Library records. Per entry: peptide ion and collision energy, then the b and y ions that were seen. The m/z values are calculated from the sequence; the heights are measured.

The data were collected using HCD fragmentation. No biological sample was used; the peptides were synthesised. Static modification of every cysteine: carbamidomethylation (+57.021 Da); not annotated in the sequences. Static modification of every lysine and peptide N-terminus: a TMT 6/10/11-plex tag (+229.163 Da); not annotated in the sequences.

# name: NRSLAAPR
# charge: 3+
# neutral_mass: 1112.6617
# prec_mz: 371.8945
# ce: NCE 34
ProductMz	Intensity [%]	Annotation
175.119	45	y1
250.661	45	b2 2+
272.172	31	y2
294.177	10	b3 2+
343.209	34	y3
344.213	21	b1
350.719	14	b4 2+
385.735	10	y7 2+
386.237	41	b5 2+
414.246	100	y4
421.756	83	b6 2+
470.282	17	b7 2+
527.330	28	y5
614.362	34	y6
$$$$

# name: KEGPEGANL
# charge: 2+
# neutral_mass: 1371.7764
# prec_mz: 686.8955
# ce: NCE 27
ProductMz	Intensity [%]	Annotation
246.145	8	y2
317.182	1	y3
374.203	1	y4
435.776	2	b4 2+
500.297	67	b5 2+
528.808	17	b6 2+
564.327	58	b7 2+
587.428	9	b1
600.299	5	y6
621.348	100	b8 2+
657.320	13	y7
716.471	17	b2
773.492	5	b3
786.363	3	y8
999.588	3	b5
1056.609	1	b6
1127.646	5	b7
$$$$

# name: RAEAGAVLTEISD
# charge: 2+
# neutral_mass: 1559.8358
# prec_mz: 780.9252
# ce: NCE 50
ProductMz	Intensity [%]	Annotation
134.045	15	y1
221.077	30	y2
386.271	26	b1
393.227	99	b6 2+
442.761	44	b7 2+
457.308	5	b2
499.303	11	b8 2+
586.351	18	b3
657.388	6	b4
714.410	45	b5
785.447	100	b6
884.515	35	b7
997.599	4	b8
$$$$

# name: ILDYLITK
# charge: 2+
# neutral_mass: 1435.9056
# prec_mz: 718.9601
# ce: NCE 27
ProductMz	Intensity [%]	Annotation
343.254	55	b1
376.276	23	y1
456.338	26	b2
477.323	37	y2
571.365	100	b3
590.407	24	y3
703.492	18	y4
734.429	18	b4
847.513	26	b5
866.555	74	y5
960.597	19	b6
981.582	15	y6
1061.644	5	b7
1094.666	29	y7
$$$$

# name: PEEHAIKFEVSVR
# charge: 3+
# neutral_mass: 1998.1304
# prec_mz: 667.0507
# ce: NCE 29
ProductMz	Intensity [%]	Annotation
175.119	100	y1
274.187	7	y2
361.219	8	y3
361.687	37	b4 2+
397.206	19	b5 2+
453.748	4	b6 2+
456.266	26	b2
460.288	32	y4
547.332	19	y7 2+
585.308	35	b3
589.330	10	y5
603.874	7	y8 2+
632.377	18	b7 2+
639.393	18	y9 2+
705.911	12	b8 2+
707.922	27	y10 2+
722.367	21	b4
736.399	21	y6
770.432	24	b9 2+
772.443	16	y11 2+
793.404	16	b5
819.966	13	b10 2+
836.965	4	y12 2+
863.482	14	b11 2+
906.488	14	b6
913.017	42	b12 2+
1093.657	12	y7
1206.741	10	y8
1277.778	11	y9
1672.922	5	y12
$$$$